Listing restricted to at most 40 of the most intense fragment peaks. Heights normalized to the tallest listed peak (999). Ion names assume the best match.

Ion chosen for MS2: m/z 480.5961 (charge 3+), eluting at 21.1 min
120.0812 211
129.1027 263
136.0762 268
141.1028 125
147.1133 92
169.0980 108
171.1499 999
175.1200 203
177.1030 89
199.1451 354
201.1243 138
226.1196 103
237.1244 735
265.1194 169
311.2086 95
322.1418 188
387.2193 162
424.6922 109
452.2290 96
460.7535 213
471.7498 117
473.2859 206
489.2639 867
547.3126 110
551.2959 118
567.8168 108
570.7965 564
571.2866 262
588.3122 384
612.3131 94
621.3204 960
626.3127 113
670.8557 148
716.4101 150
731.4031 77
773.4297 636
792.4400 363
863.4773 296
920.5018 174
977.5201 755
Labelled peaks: y1 +R (175.12); y4 +NAL (473.29); y5 +D (588.31); y6 +K (716.41); y7 +G (773.43); y7(2+) (387.22); y8 +F (920.50); y8(2+) (460.75); y9 +G (977.52); y9(2+) (489.26); y10(2+) +Y (570.80); y11(2+) +T (621.32); y12(2+) +V (670.86); b2 +VV (199.15); y5-17 (571.29); y11-18(2+) (612.31); a2 (171.15); internal VT (201.12); internal TY-28 (237.12); internal TY (265.12); internal TYG (322.14); imm(F) (120.08); imm(Y) (136.08)
Best candidate: VVTYGFGKDNALR
ID confidence: near certain, 99%
Molecular formula: C65H102N18O19 | Calculated monoisotopic mass: 1438.7569 Da | Matched intensity: 79% | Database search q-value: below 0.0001 | Protein match: UDP-N-acetylmuramate--L-alanine ligase (murC, P61678) | Location: 232-244 | Measured neutral mass: 1438.766 Da | Order not shown by the fragments: N10-L12

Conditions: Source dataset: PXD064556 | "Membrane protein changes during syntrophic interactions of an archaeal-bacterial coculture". The study's record names Nitratidesulfovibrio vulgaris str. Hildenborough and Methanococcus maripaludis S2. Sample details: material: whole cells; medium: CCMA medium, anaerobic, 37 °C; time: stationary phase. enzyme=trypsin. Setup: Orbitrap Exploris 480, HCD.